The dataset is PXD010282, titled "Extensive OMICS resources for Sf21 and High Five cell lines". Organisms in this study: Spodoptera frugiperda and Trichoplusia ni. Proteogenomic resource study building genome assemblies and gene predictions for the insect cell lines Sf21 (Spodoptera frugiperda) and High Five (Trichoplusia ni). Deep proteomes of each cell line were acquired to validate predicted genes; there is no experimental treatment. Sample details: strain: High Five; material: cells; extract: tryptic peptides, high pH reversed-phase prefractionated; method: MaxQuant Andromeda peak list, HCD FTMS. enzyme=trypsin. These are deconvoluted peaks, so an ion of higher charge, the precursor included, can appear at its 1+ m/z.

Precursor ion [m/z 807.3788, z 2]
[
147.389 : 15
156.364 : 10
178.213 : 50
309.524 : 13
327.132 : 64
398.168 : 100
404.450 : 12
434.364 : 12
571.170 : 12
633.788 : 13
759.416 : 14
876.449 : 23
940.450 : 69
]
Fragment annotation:
* 940.450 = y8
* 327.132 = b3 +(pyro)-QSQ
* 398.168 = b4 +A
* 876.449 = y8-CH4SO
Likeliest peptide: (pyro)-QSQAYIPFSLM(ox)DSK - tentative
Observed mass: 1612.743 Da